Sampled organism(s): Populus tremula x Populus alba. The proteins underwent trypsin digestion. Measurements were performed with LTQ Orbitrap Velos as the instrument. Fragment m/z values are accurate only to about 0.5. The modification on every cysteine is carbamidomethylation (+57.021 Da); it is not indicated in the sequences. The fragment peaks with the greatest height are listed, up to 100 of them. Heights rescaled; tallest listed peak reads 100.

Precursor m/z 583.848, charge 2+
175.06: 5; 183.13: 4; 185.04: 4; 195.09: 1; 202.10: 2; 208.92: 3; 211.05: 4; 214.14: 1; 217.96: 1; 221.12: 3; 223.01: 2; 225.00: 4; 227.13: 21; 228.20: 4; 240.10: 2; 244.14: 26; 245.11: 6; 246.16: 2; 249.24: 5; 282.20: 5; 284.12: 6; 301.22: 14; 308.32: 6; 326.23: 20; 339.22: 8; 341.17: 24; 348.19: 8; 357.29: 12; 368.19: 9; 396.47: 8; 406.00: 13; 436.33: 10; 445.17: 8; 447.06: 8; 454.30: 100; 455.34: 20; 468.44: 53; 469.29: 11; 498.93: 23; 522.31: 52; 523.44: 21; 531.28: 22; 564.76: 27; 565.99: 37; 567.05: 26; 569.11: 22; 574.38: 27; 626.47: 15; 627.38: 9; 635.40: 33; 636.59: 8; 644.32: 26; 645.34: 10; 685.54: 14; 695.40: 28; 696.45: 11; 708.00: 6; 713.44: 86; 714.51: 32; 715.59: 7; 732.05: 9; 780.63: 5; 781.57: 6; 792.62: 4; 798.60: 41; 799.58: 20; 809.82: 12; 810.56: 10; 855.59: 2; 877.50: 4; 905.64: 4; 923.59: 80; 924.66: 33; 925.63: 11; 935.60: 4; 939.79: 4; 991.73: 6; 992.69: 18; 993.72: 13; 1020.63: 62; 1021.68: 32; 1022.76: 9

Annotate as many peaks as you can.
y3 +PIK	357.29
y7	713.44
y9 +PL	923.59
b2 +SR	244.14
b3 +P	341.17
b6 +LAT	626.47
b8 +SP	810.56
b10 +PI	1020.63
y3-H2O	339.22
y9-H2O	905.64
b2-NH3	227.13
b4-H2O or y4-H2O	436.33
y4 or b4	454.30
b7-H2O or y7-H2O	695.40
y7 M+1	714.51
y9 M+1	924.66
b10 M+1	1021.68

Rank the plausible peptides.
SRPLATSPPIK, probability 99%

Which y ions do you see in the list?
y3, y7 and y9.